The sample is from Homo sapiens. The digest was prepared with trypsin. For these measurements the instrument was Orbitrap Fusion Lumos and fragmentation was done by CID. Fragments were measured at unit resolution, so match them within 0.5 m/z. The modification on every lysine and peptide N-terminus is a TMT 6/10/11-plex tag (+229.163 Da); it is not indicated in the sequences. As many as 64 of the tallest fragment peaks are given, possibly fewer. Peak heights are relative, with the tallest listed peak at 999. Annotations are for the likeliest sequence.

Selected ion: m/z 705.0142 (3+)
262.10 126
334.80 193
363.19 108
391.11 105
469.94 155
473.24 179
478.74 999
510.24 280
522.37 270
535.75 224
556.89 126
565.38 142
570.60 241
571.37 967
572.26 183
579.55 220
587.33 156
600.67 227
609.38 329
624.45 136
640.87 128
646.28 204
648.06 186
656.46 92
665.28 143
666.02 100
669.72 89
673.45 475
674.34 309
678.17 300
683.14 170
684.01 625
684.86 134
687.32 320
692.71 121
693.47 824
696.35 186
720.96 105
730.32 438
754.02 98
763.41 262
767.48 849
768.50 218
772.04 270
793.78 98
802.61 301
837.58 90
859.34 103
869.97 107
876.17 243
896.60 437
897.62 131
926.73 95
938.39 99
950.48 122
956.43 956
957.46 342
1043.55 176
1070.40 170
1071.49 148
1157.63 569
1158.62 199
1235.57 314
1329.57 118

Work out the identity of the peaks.
y2 (262.10), y3 (363.19), y8^2+ (478.74), y4 (510.24), y9^2+ (535.75), b3 (571.37), b3 isotope (572.26), b8^2+ (579.55), y10^2+ (609.38), y5 (673.45), b10^2+ (692.71), b11^2+ (720.96), y6 (730.32), b5 (767.48), b5 isotope (768.50), y13^2+ (772.04), b12^2+ (802.61), y7 (859.34), b13^2+ (876.17), b6 (896.60), b6 isotope (897.62), b14^2+ (926.73), y8-H2O (938.39), y8 (956.43), y8 isotope (957.46), b7 (1043.55), y9 (1070.40), b8 (1157.63), b8 isotope (1158.62), y11-NH3 (1329.57)

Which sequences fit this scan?
LEVPVEM(ox)NPEGYM(ox)TSR
Assignment confidence: confident, 99%

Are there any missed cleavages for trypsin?
No.

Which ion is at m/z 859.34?
The peak at m/z 859.34 is y7: the last 7 residues (EGYMTSR), charge 1+.

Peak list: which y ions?
y2, y3, y4, y5, y6, y7, y8, y9, y10 and y13.

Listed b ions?
b3, b5, b6, b7, b8, b10, b11, b12, b13 and b14.